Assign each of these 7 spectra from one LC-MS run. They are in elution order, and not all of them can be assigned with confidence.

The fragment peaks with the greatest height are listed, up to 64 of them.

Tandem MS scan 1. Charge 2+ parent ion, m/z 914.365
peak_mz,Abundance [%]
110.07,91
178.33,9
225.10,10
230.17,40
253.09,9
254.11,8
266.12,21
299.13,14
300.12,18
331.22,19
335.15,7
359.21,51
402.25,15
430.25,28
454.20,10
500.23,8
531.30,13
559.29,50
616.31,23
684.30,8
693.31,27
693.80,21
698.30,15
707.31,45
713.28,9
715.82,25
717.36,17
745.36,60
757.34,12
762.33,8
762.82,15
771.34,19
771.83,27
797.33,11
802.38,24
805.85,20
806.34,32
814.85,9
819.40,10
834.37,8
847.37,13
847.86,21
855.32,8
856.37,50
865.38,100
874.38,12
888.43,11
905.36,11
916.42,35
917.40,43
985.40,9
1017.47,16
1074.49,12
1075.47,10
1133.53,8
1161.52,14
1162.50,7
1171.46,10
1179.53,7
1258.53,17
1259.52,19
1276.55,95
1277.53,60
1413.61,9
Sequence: [TMT6plex]-EAEGEGNTGSDHQS[Phospho]T
Certainty: 98%
Elemental formula: C65[13C]4H108N20[15N]O35P; Explained intensity: 67%; Cleavages seen: 13 of 14; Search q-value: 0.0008; Neutral mass: 1826.715 Da; Order not shown by the fragments: S14-T15
Annotation:
865.38 → prec-H3PO4++
1276.55 → b11
110.07 → imm H
745.36 → b5
359.21 → b1
559.29 → b3
707.31 → b12++
230.17 → cleaved tag
916.42 → b7
430.25 → b2
802.38 → b6
616.31 → b4
266.12 → int. HQ
805.85 → b14-H3PO4++
331.22 → a1
771.34 → b13++
1259.52 → b11-NH3
1258.53 → b11-H2O
717.36 → a5
1017.47 → b8
762.82 → b13-NH3++
402.25 → a2
698.30 → b12-H2O++
1161.52 → b10
531.30 → a3
1074.49 → b9
888.43 → a7
905.36 → prec-H2O++
225.10 → int. DH-CO
454.20 → y4-H3PO4
1171.46 → y12-H3PO4
713.28 → y7-H3PO4
1413.61 → b12
985.40 → y10-H3PO4
253.09 → int. DH
1133.53 → a10
762.33 → b13-H2O++

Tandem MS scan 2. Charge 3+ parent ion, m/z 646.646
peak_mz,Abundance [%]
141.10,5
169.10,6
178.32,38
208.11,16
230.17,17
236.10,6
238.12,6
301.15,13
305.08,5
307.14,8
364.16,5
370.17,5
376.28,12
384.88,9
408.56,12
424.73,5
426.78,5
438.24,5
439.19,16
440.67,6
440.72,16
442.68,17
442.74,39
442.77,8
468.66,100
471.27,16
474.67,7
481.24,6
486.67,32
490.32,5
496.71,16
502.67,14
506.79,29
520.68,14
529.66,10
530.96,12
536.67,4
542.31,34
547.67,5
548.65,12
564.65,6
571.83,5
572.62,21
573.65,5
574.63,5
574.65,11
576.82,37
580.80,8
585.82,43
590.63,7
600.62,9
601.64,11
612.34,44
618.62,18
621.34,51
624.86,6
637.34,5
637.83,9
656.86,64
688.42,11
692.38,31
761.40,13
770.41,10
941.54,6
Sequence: [TMT6plex]-RPAASSAAAASAAASS[Phospho]PAGG
Certainty: 80%
Competing matches: [TMT6plex]-RPAASSAAAASAAAS[Phospho]SPAGG (10%)
These differ only in where the modification sits.
Neutral mass: 1936.916 Da
Annotation under the best match:
656.86 → b13++
621.34 → b12++
612.34 → b12-H2O++
585.82 → b11++
576.82 → b11-H2O++
542.31 → b10++
692.38 → b14++
506.79 → b9++
230.17 → cleaved tag
471.27 → b8++
301.15 → y4
770.41 → b16-H3PO4++
941.54 → b8
370.17 → y5-H3PO4

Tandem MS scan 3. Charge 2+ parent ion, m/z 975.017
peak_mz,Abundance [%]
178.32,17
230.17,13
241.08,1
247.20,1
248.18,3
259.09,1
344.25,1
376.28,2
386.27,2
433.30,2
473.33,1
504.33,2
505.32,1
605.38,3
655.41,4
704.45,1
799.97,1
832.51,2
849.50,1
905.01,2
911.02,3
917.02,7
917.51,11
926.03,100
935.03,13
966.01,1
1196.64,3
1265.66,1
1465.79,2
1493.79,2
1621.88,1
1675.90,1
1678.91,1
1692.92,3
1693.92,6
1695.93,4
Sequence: [TMT6plex]-RSLS[Phospho]GSGYGAVTAGK[TMT6plex]
Certainty: 75%
Competing matches: [TMT6plex]-RS[Phospho]LSGSGYGAVTAGK[TMT6plex] (15%)
These differ only in where the modification sits.
Neutral mass: 1948.019 Da
Annotation under the best match:
926.03 → prec-H3PO4++
230.17 → cleaved tag
655.41 → b4-H3PO4
1196.64 → y11
605.38 → y4
433.30 → y2
376.28 → y1
386.27 → b1
504.33 → y3
1465.79 → y14-H3PO4
832.51 → y7
1265.66 → y12-H3PO4
966.01 → prec-H2O++
704.45 → y5

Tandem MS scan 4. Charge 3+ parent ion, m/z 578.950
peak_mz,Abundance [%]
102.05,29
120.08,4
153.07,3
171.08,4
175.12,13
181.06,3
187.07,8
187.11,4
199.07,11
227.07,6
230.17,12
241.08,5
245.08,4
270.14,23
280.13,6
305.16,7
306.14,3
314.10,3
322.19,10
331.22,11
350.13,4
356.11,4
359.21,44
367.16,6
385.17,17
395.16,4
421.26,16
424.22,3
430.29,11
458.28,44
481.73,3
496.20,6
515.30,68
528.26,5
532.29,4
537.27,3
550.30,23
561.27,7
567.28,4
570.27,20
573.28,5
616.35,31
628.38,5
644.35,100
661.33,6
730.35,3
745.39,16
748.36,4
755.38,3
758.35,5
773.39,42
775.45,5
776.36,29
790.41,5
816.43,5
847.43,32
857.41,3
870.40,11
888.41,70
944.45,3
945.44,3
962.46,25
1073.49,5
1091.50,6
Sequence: [TMT6plex]-EVGEEN[Ammonia-loss]VSEEVFR
Certainty: 75%
Neutral mass: 1733.828 Da
Annotation:
644.35 → b4
515.30 → b3
458.28 → b2
359.21 → b1
773.39 → b5
847.43 → y7-H2O
616.35 → a4
102.05 → imm E
962.46 → y8
550.30 → y4
421.26 → y3
745.39 → a5
175.12 → y1
230.17 → cleaved tag
870.40 → b6
331.22 → a1
199.07 → int. EN[Ammonia-loss]-CO
430.29 → a2
322.19 → y2
187.07 → int. GE
305.16 → y2-NH3
227.07 → int. EN[Ammonia-loss]
661.33 → y5-H2O
1091.50 → y9
1073.49 → y9-H2O
187.11 → int. VS
120.08 → imm F
356.11 → int. EEN[Ammonia-loss]
748.36 → y6-H2O
532.29 → y4-H2O
755.38 → b5-H2O
945.44 → y8-H2O M+1
944.45 → y8-H2O
481.73 → y8++
424.22 → y7-H2O++

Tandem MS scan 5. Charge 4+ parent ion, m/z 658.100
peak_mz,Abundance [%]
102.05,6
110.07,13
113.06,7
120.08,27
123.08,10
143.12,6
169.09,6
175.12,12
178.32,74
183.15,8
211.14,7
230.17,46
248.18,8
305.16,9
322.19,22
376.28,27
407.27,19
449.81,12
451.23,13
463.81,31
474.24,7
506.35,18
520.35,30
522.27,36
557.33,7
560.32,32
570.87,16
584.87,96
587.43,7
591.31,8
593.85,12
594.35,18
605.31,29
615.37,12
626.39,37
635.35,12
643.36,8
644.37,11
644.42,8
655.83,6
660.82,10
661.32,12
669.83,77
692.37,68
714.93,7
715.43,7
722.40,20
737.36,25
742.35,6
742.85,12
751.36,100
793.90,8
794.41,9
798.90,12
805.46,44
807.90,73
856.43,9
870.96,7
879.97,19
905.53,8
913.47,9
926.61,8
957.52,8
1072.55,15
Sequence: [TMT6plex]-IANDNSLN[Deamidated]HEYLPILGLAEFR
Certainty: 80%
Competing matches: [TMT6plex]-IANDN[Deamidated]SLNHEYLPILGLAEFR (15%)
These differ only in where the modification sits.
Neutral mass: 2628.371 Da
Annotation under the best match:
751.36 → b11++
669.83 → b10++
807.90 → b12++
692.37 → y6
230.17 → cleaved tag
805.46 → y7
522.27 → y4
605.31 → b9++
120.08 → imm F
322.19 → y2
1072.55 → b8
110.07 → imm H
451.23 → y3
635.35 → y5
798.90 → b12-H2O++
615.37 → a4
175.12 → y1
661.32 → b10-H2O++ M+1
742.85 → b11-NH3++
660.82 → b10-H2O++
856.43 → b13++
305.16 → y2-NH3
643.36 → b4
183.15 → int. LP-CO
957.52 → b7
211.14 → int. LP
102.05 → imm E
742.35 → b11-H2O++

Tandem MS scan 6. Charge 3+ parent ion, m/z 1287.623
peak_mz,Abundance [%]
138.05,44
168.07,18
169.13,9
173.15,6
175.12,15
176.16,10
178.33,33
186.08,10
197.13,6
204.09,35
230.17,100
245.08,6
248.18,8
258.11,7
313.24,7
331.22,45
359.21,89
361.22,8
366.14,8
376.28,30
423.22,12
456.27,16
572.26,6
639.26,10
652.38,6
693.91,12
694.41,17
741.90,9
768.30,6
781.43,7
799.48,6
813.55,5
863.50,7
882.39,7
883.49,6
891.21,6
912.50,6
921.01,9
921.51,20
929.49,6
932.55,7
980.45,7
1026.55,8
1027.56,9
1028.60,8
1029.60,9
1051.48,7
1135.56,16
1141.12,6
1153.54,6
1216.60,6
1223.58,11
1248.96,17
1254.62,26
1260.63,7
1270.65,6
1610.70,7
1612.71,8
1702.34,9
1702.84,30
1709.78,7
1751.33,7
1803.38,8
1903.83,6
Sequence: [TMT6plex]-EPPVEFTK[TMT6plex]PLEDQT[Phospho]VEEEATAVLEC[Methylthio]EVSR at M+2
Certainty: 98%
Elemental formula: C158[13C]8H267N36[15N]2O60PS2; Explained intensity: 47%; Cleavages seen: 16 of 28; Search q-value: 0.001; Neutral mass: 3859.847 Da (M+2 peak); Order not shown by the fragments: P3-V4, F6-K8, P9-E11, Q13-T14, A19-T20, V22-L23, C25-E26, V27-S28
Annotation:
230.17 → cleaved tag
359.21 → b1
331.22 → a1
921.51 → b12++ M+1
694.41 → b8++ M+1
456.27 → b2
175.12 → y1
423.22 → int. PPVE
693.91 → b8++
1223.58 → y11
639.26 → y5
921.01 → b12++
361.22 → y3
1026.55 → b14-H3PO4++
781.43 → b5
980.45 → y8
1610.70 → y14
1051.48 → y9
863.50 → b11++
1709.78 → y15
652.38 → b4
912.50 → b12-NH3++
768.30 → y6

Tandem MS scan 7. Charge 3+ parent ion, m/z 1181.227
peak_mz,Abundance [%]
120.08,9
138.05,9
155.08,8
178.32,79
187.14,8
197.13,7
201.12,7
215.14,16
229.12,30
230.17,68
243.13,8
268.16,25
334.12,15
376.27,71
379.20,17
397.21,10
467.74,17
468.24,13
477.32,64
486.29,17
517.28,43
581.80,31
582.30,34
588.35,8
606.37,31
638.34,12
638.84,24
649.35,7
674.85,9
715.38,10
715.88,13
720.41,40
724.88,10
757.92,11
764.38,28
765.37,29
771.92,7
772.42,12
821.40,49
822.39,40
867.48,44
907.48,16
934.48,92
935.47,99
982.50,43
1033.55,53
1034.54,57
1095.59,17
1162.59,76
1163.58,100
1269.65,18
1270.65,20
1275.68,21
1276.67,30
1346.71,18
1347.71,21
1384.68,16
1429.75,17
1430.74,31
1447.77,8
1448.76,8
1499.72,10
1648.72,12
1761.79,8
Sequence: [TMT6plex]-AGQYDGLVELATIC[Methylthio]ALC[Methylthio]N[Deamidated]DSSLDFNETK[TMT6plex]
Certainty: 80%
Competing matches: [TMT6plex]-AGQYDGLVELATIC[Methylthio]ALC[Methylthio]NDSSLDFNETK[TMT6plex] at M+1 (15%)
The 1 Da shift has two readings: isotope or deamidation.
Neutral mass: 3540.659 Da
Annotation under the best match:
934.48 → b7
1162.59 → b9
376.27 → y1
230.17 → cleaved tag
477.32 → y2
1033.55 → b8
821.40 → b6
867.48 → y5
982.50 → y6
720.41 → y4
1430.74 → b12-NH3
606.37 → y3
1276.67 → b10 M+1
229.12 → int. VE
764.38 → b5
1275.68 → b10
1347.71 → b11 M+1
1270.65 → y9 M+1
1346.71 → b11
1269.65 → y9
1429.75 → b12-H2O
1095.59 → y7
486.29 → b3
215.14 → int. TI
1384.68 → y10
334.12 → int. IC[Methylthio]A
120.08 → imm F
243.13 → int. EL
588.35 → y3-H2O
187.14 → int. TI-CO
1761.79 → y13
1447.77 → b12
649.35 → b4
201.12 → int. SL
197.13 → int. TI-H2O

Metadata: The sample is from Mus musculus. Experimental condition: strain: C57BL/6J; material: quadriceps muscle; extract: TiO2 phosphopeptide enrichment (acetyl-lysine flow-through); sex: female; mixed groups: young, aged, aged + Corylin, pooled reference. For digestion, trypsin was used. For these measurements the instrument was Orbitrap Fusion Lumos.